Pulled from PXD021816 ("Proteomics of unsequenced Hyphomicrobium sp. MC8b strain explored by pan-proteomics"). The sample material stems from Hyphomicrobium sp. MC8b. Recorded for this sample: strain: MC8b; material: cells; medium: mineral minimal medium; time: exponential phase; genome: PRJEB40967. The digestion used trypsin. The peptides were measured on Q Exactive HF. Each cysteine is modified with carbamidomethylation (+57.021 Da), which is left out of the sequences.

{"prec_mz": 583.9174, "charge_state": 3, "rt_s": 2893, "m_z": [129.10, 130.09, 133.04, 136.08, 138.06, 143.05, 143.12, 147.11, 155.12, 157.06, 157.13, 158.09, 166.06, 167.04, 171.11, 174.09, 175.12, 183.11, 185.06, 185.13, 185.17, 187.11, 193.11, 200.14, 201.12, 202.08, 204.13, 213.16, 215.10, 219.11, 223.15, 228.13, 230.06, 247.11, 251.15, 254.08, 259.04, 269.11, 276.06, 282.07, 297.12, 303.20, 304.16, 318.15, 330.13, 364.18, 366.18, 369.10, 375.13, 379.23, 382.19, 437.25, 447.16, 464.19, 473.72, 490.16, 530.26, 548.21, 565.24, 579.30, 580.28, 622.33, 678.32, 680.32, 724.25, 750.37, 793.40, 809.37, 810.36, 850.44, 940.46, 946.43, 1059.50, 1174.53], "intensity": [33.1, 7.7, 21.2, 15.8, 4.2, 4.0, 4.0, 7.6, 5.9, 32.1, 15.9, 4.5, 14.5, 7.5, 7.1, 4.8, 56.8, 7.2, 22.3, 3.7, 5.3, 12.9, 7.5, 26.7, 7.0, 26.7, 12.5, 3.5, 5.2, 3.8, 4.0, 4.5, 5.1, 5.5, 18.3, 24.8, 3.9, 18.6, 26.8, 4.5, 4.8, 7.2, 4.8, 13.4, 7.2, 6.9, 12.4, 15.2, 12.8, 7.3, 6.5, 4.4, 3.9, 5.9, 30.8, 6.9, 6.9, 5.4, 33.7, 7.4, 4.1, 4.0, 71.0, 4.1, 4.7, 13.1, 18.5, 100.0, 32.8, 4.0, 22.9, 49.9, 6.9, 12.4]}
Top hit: SNCDVDIHMLTCER
Probability correct: 99%
Molecular formula: C68H112N22O26S3
Theoretical neutral mass: 1748.7280 Da
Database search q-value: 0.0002
Source protein: Uncharacterized protein (SAMN04488557_2626, A0A1I7NM07)
Protein positions: 47-60
Stretches of unproven order: S1-N2, C3-V5
Matched peaks:
809.37,y6
678.32,y5
175.12,y1
946.43,y7
565.24,y4
473.72,y7++
276.06,internal CD
202.08,b2
185.06,b2-NH3
133.04,immonium C(cam)
269.11,internal HM
251.15,internal IH
187.11,internal DV-CO
375.13,internal CDV
366.18,internal DIH
1174.53,y9
330.13,internal DVD
490.16,internal CDVD
530.26,y8++
1059.50,y8
382.19,internal IHM
464.19,y3
548.21,y4-NH3
215.10,internal DV
174.09,a2
304.16,y2
158.09,y1-NH3
223.15,internal IH-CO
447.16,y3-NH3